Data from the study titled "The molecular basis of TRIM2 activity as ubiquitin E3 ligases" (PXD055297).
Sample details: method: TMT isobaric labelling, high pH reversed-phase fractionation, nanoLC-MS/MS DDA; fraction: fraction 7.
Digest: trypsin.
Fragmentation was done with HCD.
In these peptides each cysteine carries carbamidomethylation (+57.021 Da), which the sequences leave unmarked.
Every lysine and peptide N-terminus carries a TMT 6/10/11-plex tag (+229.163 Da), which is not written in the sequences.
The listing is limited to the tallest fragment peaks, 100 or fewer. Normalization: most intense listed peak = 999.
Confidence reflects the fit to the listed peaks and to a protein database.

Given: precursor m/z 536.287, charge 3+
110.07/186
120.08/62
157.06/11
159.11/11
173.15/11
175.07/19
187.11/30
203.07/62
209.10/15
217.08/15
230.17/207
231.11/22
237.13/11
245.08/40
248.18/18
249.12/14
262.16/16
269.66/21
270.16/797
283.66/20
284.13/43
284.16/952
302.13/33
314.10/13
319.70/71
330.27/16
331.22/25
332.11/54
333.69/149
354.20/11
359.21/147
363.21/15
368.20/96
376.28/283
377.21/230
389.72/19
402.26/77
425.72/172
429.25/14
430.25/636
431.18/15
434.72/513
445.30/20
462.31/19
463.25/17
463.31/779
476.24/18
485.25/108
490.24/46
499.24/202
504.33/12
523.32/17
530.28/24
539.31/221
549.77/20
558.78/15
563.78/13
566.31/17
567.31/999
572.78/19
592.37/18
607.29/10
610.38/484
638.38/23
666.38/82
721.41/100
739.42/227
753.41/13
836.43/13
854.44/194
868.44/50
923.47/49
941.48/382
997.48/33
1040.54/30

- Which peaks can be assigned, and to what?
  376.28 (y1 +K) | 463.31 (y2 +S) | 610.38 (y3 +F) | 739.42 (y4 +E) | 854.44 (y5 +D) | 941.48 (y6 +S) | 1040.54 (y7 +V) | 359.21 (b1 +E) | 430.25 (b2 +A) | 567.31 (b3 +H) | 284.16 (b3 2+) | 666.38 (b4 +V) | 333.69 (b4 2+) | 753.41 (b5 +S) | 377.21 (b5 2+) | 868.44 (b6 +D) | 434.72 (b6 2+) | 997.48 (b7 +E) | 499.24 (b7 2+) | 572.78 (b8 2+ +F) | 445.30 (y2-H2O) | 592.37 (y3-H2O) | 721.41 (y4-H2O) | 836.43 (y5-H2O) | 923.47 (y6-H2O) | 368.20 (b5-H2O 2+) | 425.72 (b6-H2O 2+) | 490.24 (b7-H2O 2+) | 563.78 (b8-H2O 2+) | 607.29 (b9-H2O 2+) | 331.22 (a1) | 402.26 (a2) | 539.31 (a3) | 638.38 (a4) | 530.28 (precursor-H2O 3+) | 159.11 (int. VS-CO) | 175.07 (int. SD-CO) | 187.11 (int. VS) | 203.07 (int. SD) | 209.10 (int. AH) | 217.08 (int. DE-CO) | 237.13 (int. HV) | 245.08 (int. DE) | 284.13 (int. VSD-H2O) | 302.13 (int. VSD) | 314.10 (int. SDE-H2O) | 332.11 (int. SDE) | 431.18 (int. VSDE) | 110.07 (imm(H)) | 120.08 (imm(F)) | 230.17 (cleaved tag)

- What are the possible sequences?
  EAHVSDEFSK (99%)